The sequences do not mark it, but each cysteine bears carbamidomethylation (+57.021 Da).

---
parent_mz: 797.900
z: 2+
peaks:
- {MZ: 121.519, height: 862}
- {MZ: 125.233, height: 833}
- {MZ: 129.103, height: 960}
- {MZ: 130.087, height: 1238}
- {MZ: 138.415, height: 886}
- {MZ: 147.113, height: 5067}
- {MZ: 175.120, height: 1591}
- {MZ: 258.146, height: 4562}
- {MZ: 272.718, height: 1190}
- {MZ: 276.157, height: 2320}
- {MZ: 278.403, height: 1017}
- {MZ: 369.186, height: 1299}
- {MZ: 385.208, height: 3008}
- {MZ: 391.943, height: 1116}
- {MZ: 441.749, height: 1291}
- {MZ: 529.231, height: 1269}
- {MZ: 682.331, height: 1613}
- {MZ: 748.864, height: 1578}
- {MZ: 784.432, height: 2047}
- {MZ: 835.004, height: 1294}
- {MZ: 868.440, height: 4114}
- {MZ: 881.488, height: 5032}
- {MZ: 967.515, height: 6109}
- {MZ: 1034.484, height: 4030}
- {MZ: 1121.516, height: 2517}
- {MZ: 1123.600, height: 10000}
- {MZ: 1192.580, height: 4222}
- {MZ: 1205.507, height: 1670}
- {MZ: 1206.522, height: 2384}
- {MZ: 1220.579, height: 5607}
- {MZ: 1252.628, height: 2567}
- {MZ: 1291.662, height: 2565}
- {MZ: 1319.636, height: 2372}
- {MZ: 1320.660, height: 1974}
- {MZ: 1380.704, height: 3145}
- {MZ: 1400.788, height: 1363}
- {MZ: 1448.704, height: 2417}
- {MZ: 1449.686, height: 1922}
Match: VDQEGVVAVDSVVEK and a sodium ion in place of a proton (+21.982 Da), position not fixed by the fragments, probability 0.90
Neutral mass: 1593.785 Da
Explained peaks:
y1-H2O	129.103
y1-NH3	130.087
y1	147.113
y2-H2O	258.146
y2	276.157
internal-EGVV	385.208
b5	529.231
y13-NH3^2	682.331
y8	868.440
y9	967.515
b10	1034.484
b11	1121.516
y11	1123.600
a12	1192.580
b12	1220.579
y12	1252.628
a13	1291.662
b13	1319.636
y13	1380.704
b14	1448.704

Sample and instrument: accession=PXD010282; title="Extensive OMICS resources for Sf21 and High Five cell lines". Species in the dataset: Spodoptera frugiperda and Trichoplusia ni. The sample: strain: High Five; material: cells; extract: tryptic peptides, high pH reversed-phase prefractionated; method: MaxQuant Andromeda peak list, HCD FTMS. The proteins had been digested by trypsin. Processing: isotope clusters collapsed and converted to charge 1; other peaks left as measured.